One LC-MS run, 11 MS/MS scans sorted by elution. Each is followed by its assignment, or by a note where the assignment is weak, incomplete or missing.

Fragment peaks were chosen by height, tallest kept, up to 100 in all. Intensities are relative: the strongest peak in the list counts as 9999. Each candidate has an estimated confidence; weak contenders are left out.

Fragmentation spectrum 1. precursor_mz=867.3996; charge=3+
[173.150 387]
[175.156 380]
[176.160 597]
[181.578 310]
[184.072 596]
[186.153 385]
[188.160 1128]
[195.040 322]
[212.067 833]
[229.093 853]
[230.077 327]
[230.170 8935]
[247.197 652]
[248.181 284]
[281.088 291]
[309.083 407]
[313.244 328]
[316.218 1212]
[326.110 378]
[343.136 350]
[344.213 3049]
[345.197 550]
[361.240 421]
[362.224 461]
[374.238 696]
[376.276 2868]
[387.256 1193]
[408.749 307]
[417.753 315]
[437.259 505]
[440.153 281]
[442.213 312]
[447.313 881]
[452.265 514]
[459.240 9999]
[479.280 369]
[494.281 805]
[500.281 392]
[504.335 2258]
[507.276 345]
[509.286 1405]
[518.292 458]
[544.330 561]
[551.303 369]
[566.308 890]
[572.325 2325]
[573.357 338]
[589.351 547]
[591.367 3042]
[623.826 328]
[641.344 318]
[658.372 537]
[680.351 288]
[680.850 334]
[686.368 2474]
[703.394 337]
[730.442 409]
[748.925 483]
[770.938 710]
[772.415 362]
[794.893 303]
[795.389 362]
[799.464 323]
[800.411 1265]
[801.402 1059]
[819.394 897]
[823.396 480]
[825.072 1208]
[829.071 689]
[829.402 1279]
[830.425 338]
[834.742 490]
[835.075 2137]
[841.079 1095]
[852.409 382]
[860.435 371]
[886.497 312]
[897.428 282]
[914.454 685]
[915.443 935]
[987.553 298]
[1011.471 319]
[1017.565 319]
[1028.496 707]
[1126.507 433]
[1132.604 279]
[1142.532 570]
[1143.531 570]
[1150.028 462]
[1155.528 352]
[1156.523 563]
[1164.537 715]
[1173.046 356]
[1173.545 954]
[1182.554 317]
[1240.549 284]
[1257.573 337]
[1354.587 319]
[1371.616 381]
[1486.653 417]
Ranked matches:
1. (+229.16)-NDLNNNNNDNNNS(+79.97)SRSGAK(+229.16) [98%]
Peaks accounted for:
  376.276 y1+
  447.313 y2+
  504.335 y3+
  591.367 y4+
  374.238 y5++
  417.753 y6++
  344.213 b1+
  459.240 b2+
  572.325 b3+
  686.368 b4+
  800.411 b5+
  914.454 b6+
  1028.496 b7+
  1142.532 b8+
  1257.573 b9+
  1371.616 b10+
  573.357 y4-H2O+
  730.442 y5-NH3+
  408.749 y6-H2O++
  452.265 y7-H3PO4++
  1017.565 y8-H3PO4+
  509.286 y8-H3PO4++
  566.308 y9-H3PO4++
  794.893 y13-H3PO4++
  442.213 b2-NH3+
  897.428 b6-NH3+
  1011.471 b7-NH3+
  1240.549 b9-NH3+
  1354.587 b10-NH3+
  316.218 a1+
  544.330 a3+
  658.372 a4+
  772.415 a5+
  834.742 prec-H3PO4+++
  229.093 int NN
  230.077 int ND
  343.136 int NNN
  230.170 whole tag
  795.389 y13-H3PO4++ M+1
  1143.531 b8+ M+1

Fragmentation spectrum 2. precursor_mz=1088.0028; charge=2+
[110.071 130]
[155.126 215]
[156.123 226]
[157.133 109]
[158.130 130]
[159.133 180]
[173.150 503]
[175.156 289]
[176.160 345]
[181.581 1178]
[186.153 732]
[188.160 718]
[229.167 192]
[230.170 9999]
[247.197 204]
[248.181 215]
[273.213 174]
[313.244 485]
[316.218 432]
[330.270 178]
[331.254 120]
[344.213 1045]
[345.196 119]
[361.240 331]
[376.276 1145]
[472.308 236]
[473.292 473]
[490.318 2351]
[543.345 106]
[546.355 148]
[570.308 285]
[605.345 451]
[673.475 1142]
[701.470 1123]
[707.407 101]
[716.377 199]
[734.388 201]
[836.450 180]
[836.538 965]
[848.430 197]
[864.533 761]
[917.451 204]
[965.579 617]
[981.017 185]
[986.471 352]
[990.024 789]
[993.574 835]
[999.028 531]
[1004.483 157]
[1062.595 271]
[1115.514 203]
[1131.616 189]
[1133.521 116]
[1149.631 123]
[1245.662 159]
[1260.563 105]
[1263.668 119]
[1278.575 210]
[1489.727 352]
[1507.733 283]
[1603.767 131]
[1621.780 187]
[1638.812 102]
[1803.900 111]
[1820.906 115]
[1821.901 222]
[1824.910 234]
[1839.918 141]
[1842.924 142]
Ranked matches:
1. (+229.16)-NK(+229.16)YES(+79.97)S(+79.97)NEDNK(+229.16) [95%]
Peaks accounted for:
  376.276 y1+
  490.318 y2+
  605.345 y3+
  734.388 y4+
  848.430 y5+
  344.213 b1+
  701.470 b2+
  864.533 b3+
  993.574 b4+
  472.308 y2-H2O+
  473.292 y2-NH3+
  716.377 y4-H2O+
  917.451 y6-H3PO4+
  1062.595 b5-H3PO4+
  316.218 a1+
  673.475 a2+
  836.538 a3+
  965.579 a4+
  230.170 whole tag

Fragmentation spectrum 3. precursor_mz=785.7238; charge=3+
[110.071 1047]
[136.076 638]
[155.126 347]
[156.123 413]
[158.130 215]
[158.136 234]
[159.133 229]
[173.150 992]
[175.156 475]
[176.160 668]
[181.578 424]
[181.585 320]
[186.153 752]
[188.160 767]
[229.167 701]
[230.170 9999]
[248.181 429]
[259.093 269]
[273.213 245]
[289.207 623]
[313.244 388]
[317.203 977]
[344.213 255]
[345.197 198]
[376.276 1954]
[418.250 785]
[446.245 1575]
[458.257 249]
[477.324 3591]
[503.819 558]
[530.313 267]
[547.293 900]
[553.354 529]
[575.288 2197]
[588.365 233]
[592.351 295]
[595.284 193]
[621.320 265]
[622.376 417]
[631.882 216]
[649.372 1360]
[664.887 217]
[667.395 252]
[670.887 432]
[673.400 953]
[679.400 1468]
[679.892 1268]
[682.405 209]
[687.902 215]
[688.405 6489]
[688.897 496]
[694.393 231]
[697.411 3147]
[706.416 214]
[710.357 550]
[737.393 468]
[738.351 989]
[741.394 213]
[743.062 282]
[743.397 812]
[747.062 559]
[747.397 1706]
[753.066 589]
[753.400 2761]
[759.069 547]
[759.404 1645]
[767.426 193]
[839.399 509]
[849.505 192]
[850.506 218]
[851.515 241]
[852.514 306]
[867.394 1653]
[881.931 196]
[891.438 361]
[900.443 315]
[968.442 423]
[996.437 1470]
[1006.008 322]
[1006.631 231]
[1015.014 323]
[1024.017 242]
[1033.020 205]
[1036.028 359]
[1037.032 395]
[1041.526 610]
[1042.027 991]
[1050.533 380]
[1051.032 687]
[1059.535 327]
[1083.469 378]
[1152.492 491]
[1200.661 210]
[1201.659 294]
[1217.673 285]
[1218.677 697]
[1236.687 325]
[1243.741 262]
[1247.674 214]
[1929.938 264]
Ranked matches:
1. (+229.16)-SEEYEESS(+79.97)VK(+229.16)GDTK(+229.16) [95%]
2. (+229.16)-SEEYEES(+79.97)SVK(+229.16)GDTK(+229.16) [5%]
Localization is not certain.
Peaks accounted for for the leading candidate:
  376.276 y1+
  477.324 y2+
  592.351 y3+
  649.372 y4+
  1006.631 y5+
  503.819 y5++
  553.354 y6++
  317.203 b1+
  446.245 b2+
  575.288 b3+
  738.351 b4+
  867.394 b5+
  996.437 b6+
  1083.469 b7+
  881.931 y11-H2O++
  1152.492 b8-H3PO4+
  289.207 a1+
  418.250 a2+
  547.293 a3+
  710.357 a4+
  839.399 a5+
  968.442 a6+
  753.066 prec-H3PO4+++
  530.313 int K(+229.16)GD
  136.076 Imm-Y
  230.170 whole tag

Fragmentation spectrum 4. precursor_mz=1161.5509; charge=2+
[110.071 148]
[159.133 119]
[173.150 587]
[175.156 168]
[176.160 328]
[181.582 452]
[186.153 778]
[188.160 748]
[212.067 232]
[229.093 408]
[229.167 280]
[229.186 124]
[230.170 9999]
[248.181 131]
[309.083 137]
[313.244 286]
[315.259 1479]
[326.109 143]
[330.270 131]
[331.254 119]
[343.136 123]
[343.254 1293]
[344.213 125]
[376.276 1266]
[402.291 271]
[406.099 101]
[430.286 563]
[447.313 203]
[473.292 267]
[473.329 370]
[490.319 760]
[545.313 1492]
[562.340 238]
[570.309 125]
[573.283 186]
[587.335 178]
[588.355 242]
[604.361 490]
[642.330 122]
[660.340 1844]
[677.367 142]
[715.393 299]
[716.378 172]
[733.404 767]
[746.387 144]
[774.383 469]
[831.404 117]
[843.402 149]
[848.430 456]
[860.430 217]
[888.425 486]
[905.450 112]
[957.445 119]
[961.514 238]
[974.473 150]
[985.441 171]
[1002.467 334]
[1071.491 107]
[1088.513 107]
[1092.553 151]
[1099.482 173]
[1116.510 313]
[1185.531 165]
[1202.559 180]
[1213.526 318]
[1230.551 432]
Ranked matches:
1. (+229.16)-LSDDNNNNNMIDENNK(+229.16) [99%]
Peaks accounted for:
  376.276 y1+
  490.319 y2+
  604.361 y3+
  733.404 y4+
  848.430 y5+
  961.514 y6+
  1092.553 y7+
  343.254 b1+
  430.286 b2+
  545.313 b3+
  660.340 b4+
  774.383 b5+
  888.425 b6+
  1002.467 b7+
  1116.510 b8+
  1230.551 b9+
  473.292 y2-NH3+
  587.335 y3-NH3+
  715.393 y4-H2O+
  716.378 y4-NH3+
  831.404 y5-NH3+
  642.330 b4-H2O+
  985.441 b7-NH3+
  1099.482 b8-NH3+
  1213.526 b9-NH3+
  315.259 a1+
  402.291 a2+
  746.387 a5+
  860.430 a6+
  974.473 a7+
  1088.513 a8+
  1202.559 a9+
  229.093 int NN
  343.136 int NNN
  230.170 whole tag

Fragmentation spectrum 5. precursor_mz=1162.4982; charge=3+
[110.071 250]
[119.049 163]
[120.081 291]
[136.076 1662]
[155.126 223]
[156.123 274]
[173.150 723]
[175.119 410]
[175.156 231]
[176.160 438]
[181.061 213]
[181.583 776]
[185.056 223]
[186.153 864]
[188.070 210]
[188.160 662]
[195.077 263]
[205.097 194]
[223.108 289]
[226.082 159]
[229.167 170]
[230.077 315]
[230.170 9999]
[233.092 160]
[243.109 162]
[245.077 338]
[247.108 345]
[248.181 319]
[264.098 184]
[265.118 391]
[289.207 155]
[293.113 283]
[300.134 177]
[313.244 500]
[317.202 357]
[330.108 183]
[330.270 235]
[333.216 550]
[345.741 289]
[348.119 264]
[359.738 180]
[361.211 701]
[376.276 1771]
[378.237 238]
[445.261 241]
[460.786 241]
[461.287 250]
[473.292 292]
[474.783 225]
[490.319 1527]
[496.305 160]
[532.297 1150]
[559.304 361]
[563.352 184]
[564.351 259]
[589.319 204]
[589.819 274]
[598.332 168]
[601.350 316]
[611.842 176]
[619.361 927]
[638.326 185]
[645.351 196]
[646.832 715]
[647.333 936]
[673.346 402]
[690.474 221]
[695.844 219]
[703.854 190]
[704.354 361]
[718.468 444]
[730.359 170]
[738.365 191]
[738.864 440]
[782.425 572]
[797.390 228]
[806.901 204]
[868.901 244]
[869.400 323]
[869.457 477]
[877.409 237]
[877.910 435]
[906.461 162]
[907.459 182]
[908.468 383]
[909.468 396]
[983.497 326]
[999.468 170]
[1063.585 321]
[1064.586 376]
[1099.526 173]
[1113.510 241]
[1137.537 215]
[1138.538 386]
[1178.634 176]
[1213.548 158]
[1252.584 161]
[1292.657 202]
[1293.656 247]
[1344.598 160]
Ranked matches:
1. (+229.16)-MK(+229.16)TEDNDNS(+79.97)YDEYEDDNSYENK(+229.16) [95%]
Peaks accounted for:
  376.276 y1+
  490.319 y2+
  619.361 y3+
  782.425 y4+
  869.457 y5+
  983.497 y6+
  1213.548 y8+
  361.211 b1+
  718.468 b2+
  359.738 b2++
  474.783 b4++
  1063.585 b5+
  532.297 b5++
  589.319 b6++
  1292.657 b7+
  646.832 b7++
  703.854 b8++
  473.292 y2-NH3+
  601.350 y3-H2O+
  738.365 b9-H3PO4++
  877.409 b11-H3PO4++
  333.216 a1+
  690.474 a2+
  136.076 Imm-Y
  230.170 whole tag
  589.819 b6++ M+1
  647.333 b7++ M+1
  877.910 b11-H3PO4++ M+1
  1064.586 b5+ M+1
  1293.656 b7+ M+1

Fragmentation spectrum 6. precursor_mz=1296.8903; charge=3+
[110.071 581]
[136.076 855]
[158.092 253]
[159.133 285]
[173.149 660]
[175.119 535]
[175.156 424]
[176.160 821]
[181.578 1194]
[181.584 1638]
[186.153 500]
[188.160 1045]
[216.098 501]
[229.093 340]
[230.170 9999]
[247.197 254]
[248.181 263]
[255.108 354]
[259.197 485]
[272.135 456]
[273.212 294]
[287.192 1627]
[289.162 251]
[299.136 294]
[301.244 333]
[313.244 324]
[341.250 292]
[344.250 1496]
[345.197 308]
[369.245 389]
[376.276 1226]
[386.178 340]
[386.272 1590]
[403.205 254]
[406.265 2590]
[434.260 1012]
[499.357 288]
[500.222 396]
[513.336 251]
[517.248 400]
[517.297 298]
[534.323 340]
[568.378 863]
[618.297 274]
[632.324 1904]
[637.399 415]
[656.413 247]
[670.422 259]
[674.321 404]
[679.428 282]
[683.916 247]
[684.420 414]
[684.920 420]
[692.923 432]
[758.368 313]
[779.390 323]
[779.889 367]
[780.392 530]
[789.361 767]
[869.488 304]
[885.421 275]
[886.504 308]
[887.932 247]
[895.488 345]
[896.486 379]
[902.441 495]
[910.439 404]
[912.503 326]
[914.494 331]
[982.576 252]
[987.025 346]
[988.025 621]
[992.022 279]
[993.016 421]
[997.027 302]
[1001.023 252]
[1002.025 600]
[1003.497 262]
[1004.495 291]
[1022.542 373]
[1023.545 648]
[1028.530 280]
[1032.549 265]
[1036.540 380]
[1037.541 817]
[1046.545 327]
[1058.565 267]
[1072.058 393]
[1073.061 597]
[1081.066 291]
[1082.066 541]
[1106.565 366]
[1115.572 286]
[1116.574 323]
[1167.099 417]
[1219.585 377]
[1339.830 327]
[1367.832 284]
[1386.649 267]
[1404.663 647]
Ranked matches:
1. (+229.16)-GFM(+15.99)DGSSK(+229.16)GSNDENYY(+79.97)VGQT(+79.97)NTIGNTNNNR [10%]
2. (+229.16)-GFM(+15.99)DGSSK(+229.16)GSNDENY(+79.97)Y(+79.97)VGQTNTIGNTNNNR [10%]
3. (+229.16)-GFM(+15.99)DGSSK(+229.16)GSNDENY(+79.97)YVGQT(+79.97)NTIGNTNNNR [5%]
4. (+229.16)-GFM(+15.99)DGSSK(+229.16)GS(+79.97)NDENYY(+79.97)VGQTNTIGNTNNNR [5%]
Localization is not certain.
Peaks accounted for for the leading candidate:
  175.119 y1+
  289.162 y2+
  403.205 y3+
  517.248 y4+
  618.297 y5+
  789.361 y7+
  902.441 y8+
  1003.497 y9+
  287.192 b1+
  434.260 b2+
  158.092 y1-NH3+
  272.135 y2-NH3+
  386.178 y3-NH3+
  500.222 y4-NH3+
  885.421 y8-NH3+
  517.297 b3-CH4SO+
  632.324 b4-CH4SO+
  259.197 a1+
  406.265 a2+
  136.076 Imm-Y
  230.170 whole tag
  1004.495 y9+ M+1

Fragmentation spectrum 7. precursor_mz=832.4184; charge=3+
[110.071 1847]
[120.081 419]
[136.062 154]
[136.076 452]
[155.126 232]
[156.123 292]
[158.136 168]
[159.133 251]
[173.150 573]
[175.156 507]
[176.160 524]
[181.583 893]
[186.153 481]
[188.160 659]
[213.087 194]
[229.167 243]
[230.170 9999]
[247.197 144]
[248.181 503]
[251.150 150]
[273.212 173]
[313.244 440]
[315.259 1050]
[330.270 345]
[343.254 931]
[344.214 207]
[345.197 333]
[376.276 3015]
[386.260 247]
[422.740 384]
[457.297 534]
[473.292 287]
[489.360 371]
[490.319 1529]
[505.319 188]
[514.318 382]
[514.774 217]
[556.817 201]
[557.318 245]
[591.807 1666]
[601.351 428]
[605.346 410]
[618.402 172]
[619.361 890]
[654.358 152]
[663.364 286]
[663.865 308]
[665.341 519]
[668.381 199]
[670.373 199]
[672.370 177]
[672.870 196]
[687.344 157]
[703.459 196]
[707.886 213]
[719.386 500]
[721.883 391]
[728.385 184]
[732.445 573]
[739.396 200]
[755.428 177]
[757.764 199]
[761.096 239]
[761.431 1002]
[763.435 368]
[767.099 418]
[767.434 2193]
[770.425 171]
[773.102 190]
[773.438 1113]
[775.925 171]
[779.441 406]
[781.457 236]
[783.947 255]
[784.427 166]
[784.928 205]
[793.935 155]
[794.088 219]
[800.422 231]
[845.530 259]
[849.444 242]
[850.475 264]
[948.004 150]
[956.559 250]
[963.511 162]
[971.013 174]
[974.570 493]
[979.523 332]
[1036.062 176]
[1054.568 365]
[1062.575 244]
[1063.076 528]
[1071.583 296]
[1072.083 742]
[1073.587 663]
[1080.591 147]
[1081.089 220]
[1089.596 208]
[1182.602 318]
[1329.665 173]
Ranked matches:
1. (+229.16)-INGSS(+79.97)S(+79.97)NK(+229.16)DELIENK(+229.16) [55%]
2. (+229.16)-INGS(+79.97)SS(+79.97)NK(+229.16)DELIENK(+229.16) [40%]
Localization is not certain.
Peaks accounted for for the leading candidate:
  376.276 y1+
  490.319 y2+
  619.361 y3+
  732.445 y4+
  845.530 y5+
  974.570 y6+
  1089.596 y7+
  343.254 b1+
  457.297 b2+
  514.318 b3+
  601.351 b4+
  473.292 y2-NH3+
  956.559 y6-H2O+
  1071.583 y7-H2O+
  670.373 b5-H3PO4+
  315.259 a1+
  230.170 whole tag

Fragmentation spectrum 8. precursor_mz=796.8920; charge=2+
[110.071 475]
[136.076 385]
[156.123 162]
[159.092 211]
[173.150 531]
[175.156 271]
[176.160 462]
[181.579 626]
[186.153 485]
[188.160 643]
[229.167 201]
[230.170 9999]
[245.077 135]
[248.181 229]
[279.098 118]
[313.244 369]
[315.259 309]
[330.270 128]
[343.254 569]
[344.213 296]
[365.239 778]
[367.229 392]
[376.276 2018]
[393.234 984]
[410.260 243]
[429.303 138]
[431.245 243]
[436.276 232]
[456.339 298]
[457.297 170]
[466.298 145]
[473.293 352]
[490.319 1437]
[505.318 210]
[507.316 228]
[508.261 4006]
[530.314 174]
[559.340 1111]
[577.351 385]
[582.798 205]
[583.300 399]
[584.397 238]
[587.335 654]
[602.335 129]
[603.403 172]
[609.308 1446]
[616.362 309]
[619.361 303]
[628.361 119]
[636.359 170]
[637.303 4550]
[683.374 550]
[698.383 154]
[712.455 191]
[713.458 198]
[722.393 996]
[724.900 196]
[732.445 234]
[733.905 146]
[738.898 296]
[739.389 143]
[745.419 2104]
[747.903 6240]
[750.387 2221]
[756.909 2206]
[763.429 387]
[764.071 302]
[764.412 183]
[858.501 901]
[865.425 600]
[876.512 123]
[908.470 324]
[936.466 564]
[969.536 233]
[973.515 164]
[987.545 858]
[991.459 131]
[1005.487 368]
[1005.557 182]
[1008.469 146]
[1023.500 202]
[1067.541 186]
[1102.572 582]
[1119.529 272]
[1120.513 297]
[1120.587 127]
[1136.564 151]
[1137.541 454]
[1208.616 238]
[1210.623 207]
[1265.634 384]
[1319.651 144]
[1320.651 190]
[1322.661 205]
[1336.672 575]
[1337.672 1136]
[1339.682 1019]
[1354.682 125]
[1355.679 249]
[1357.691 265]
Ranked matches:
1. (+229.16)-YDEIWS(+79.97)NK(+229.16) [99%]
Peaks accounted for:
  376.276 y1+
  490.319 y2+
  393.234 b1+
  508.261 b2+
  637.303 b3+
  750.387 b4+
  936.466 b5+
  473.293 y2-NH3+
  559.340 y3-H3PO4+
  745.419 y4-H3PO4+
  858.501 y5-H3PO4+
  987.545 y6-H3PO4+
  1102.572 y7-H3PO4+
  1005.487 b6-H3PO4+
  1119.529 b7-H3PO4+
  365.239 a1+
  609.308 a3+
  722.393 a4+
  908.470 a5+
  747.903 prec-H3PO4++
  245.077 int DE
  136.076 Imm-Y
  159.092 Imm-W
  230.170 whole tag

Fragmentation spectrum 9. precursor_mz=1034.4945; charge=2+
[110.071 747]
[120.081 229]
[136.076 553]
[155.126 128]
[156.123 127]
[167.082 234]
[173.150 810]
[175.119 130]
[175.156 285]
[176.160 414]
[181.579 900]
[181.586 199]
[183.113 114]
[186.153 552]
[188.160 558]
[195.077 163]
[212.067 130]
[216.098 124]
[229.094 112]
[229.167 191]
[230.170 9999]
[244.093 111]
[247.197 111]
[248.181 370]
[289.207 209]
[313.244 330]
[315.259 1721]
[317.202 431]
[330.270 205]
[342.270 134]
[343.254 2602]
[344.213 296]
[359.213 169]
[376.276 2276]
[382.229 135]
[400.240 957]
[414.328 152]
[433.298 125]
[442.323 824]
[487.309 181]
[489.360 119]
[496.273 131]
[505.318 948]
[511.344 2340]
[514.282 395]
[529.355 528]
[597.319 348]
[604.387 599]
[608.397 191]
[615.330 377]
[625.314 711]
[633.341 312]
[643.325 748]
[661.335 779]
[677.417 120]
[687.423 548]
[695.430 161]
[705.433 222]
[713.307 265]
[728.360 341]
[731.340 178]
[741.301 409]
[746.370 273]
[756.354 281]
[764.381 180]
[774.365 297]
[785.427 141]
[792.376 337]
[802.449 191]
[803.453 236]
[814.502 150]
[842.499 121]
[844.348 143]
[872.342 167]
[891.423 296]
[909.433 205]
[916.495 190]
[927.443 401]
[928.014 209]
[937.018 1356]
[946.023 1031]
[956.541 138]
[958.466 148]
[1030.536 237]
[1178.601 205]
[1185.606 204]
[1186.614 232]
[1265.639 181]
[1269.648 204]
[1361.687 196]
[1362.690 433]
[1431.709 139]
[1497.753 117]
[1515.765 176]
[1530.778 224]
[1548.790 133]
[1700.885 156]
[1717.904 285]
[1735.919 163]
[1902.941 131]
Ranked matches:
1. (+229.16)-IVS(+79.97)PSFNNDT(+79.97)VEK(+229.16) [85%]
2. (+229.16)-IVSPS(+79.97)FNNDT(+79.97)VEK(+229.16) [10%]
Localization is not certain.
Peaks accounted for for the leading candidate:
  376.276 y1+
  505.318 y2+
  604.387 y3+
  343.254 b1+
  442.323 b2+
  487.309 y2-H2O+
  687.423 y4-H3PO4+
  802.449 y5-H3PO4+
  916.495 y6-H3PO4+
  1030.536 y7-H3PO4+
  1361.687 y10-H3PO4+
  511.344 b3-H3PO4+
  608.397 b4-H3PO4+
  695.430 b5-H3PO4+
  842.499 b6-H3PO4+
  956.541 b7-H3PO4+
  1185.606 b9-H3PO4+
  315.259 a1+
  414.328 a2+
  120.081 Imm-F
  230.170 whole tag
  1186.614 b9-H3PO4+ M+1

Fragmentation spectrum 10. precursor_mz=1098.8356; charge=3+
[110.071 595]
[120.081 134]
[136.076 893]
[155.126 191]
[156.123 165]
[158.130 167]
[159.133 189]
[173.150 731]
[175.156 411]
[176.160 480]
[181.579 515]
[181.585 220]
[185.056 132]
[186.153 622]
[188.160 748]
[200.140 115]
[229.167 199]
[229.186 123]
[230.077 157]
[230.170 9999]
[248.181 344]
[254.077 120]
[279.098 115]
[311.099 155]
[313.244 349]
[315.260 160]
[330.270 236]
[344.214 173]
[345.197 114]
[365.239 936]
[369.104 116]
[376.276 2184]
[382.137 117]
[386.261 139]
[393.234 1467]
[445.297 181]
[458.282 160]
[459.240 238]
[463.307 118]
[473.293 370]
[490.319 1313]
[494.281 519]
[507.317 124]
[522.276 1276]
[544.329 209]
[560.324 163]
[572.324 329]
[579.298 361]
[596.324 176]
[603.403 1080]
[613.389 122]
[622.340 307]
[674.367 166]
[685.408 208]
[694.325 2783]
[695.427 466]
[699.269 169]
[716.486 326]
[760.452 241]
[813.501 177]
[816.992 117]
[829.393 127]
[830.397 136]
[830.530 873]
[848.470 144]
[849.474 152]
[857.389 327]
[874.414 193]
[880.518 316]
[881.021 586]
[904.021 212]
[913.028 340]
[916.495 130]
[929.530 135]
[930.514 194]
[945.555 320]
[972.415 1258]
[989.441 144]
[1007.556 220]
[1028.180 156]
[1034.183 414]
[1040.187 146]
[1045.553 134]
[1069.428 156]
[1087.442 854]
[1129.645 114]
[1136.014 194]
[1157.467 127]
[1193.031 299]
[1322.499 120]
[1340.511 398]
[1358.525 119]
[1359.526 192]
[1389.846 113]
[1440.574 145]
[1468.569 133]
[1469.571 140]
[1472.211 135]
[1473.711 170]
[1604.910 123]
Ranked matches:
1. (+229.16)-YEGDYDDSS(+79.97)DGAIES(+79.97)K(+229.16)NNILNK(+229.16) [50%]
2. (+229.16)-YEGDYDDS(+79.97)SDGAIES(+79.97)K(+229.16)NNILNK(+229.16) [40%]
3. (+229.16)-YEGDYDDS(+79.97)S(+79.97)DGAIESK(+229.16)NNILNK(+229.16) [5%]
Localization is not certain.
Peaks accounted for for the leading candidate:
  376.276 y1+
  490.319 y2+
  603.403 y3+
  716.486 y4+
  830.530 y5+
  393.234 b1+
  522.276 b2+
  579.298 b3+
  694.325 b4+
  857.389 b5+
  972.415 b6+
  1087.442 b7+
  473.293 y2-NH3+
  813.501 y5-NH3+
  1069.428 b7-H2O+
  1358.525 b10-H3PO4+
  365.239 a1+
  494.281 a2+
  829.393 a5+
  136.076 Imm-Y
  230.170 whole tag
  830.397 a5+ M+1
  1359.526 b10-H3PO4+ M+1

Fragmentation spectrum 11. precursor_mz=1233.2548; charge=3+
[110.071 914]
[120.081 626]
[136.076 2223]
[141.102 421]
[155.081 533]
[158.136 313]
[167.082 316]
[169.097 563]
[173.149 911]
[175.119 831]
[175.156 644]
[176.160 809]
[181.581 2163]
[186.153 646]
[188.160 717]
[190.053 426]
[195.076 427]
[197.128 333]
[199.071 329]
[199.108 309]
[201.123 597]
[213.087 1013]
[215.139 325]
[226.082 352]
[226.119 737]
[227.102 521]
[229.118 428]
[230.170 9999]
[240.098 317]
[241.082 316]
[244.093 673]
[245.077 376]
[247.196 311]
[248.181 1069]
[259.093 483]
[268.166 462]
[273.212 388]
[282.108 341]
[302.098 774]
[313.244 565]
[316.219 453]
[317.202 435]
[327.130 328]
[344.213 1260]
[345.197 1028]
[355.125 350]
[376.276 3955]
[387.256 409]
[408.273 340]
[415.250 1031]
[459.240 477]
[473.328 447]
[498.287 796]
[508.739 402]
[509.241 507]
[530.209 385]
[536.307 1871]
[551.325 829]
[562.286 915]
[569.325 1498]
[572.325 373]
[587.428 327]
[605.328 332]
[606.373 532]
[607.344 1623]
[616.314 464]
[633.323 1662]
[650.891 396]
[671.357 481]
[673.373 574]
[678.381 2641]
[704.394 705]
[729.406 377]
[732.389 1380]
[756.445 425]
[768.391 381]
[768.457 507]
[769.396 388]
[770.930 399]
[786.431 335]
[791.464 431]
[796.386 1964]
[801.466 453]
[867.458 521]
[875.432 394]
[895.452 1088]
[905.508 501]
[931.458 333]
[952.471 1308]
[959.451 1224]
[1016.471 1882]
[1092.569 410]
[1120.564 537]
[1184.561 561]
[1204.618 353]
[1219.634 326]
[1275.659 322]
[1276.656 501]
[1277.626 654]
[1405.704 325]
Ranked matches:
1. (+229.16)-NAM(+15.99)AYYGPAVVTANGELDIEAS(+79.97)TENIAAC(+57.02)K(+229.16) [60%]
2. (+229.16)-NAM(+15.99)AYYGPAVVTANGELDIEAST(+79.97)ENIAAC(+57.02)K(+229.16) [35%]
Localization is not certain.
Peaks accounted for for the leading candidate:
  376.276 y1+
  536.307 y2+
  607.344 y3+
  678.381 y4+
  791.464 y5+
  905.508 y6+
  344.213 b1+
  415.250 b2+
  562.286 b3+
  633.323 b4+
  796.386 b5+
  959.451 b6+
  1016.471 b7+
  1184.561 b9+
  1204.618 y9-H3PO4+
  1275.659 y10-H3PO4+
  498.287 b3-CH4SO+
  569.325 b4-CH4SO+
  732.389 b5-CH4SO+
  895.452 b6-CH4SO+
  952.471 b7-CH4SO+
  1120.564 b9-CH4SO+
  1219.634 b10-CH4SO+
  316.219 a1+
  387.256 a2+
  605.328 a4+
  768.391 a5+
  931.458 a6+
  226.119 int GPA
  268.166 int PAV
  136.076 Imm-Y
  230.170 whole tag
  1276.656 y10-H3PO4+ M+1

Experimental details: The sample analysed here came from Plasmodium falciparum 3D7. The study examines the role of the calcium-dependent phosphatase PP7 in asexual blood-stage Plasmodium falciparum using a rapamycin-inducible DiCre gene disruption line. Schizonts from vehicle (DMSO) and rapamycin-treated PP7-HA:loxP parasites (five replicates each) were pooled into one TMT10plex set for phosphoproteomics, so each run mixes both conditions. Recorded for this sample: strain: 3D7 DiCre PP7-HA:loxP; material: schizonts (saponin-lysed parasite pellet); medium: RPMI 1640 with Albumax II in human erythrocytes; extract: SMOAC phosphopeptide enrichment, basic reversed-phase fractionation; tmt channels: vehicle (DMSO) vs rapamycin-induced PP7 disruption, 5 each; fraction: fraction 4. Proteolytic enzyme: trypsin. The fragmentation method was HCD, and the measurements were made on Orbitrap Eclipse.